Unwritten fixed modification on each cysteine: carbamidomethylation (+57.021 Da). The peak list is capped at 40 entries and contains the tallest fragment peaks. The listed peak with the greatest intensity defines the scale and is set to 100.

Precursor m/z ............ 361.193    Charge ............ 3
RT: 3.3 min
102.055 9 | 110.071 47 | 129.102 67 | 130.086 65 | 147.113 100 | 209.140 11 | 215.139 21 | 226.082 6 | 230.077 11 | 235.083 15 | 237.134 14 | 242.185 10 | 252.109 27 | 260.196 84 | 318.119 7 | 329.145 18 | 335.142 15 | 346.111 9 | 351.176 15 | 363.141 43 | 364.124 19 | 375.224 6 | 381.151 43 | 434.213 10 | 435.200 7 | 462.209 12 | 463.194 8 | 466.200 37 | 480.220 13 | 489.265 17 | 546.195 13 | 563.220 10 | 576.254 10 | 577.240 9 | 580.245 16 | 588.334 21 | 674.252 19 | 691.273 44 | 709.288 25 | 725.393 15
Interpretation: LENHVNDIK
Confidence in the match: almost certain
Alternatives: none found
Theoretical neutral mass: 1080.5564 Da; Cleavages seen: 6 of 8; Observed mass: 1080.557 Da
Fragment ions: y1 at 147.11 | y2 at 260.20 | y3 at 375.22 | y4 at 489.27 | y5 at 588.33 | y6 at 725.39 | y1-H2O at 129.10 | y1-NH3 at 130.09 | y2-H2O at 242.19 | a2 at 215.14 | internal-VND at 329.15 | internal-NHV at 351.18 | internal-ENH-H2O at 363.14 | internal-ENH at 381.15 | internal-HVND at 466.20 | internal-ENHV at 480.22 | E immonium at 102.06 | H immonium at 110.07

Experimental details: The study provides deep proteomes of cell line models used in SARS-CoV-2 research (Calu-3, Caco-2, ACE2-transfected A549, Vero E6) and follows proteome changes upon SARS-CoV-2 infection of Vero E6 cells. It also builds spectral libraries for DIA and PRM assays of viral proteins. Sample details: material: cells. Digestion was done with trypsin. The instrument was Orbitrap Fusion Lumos.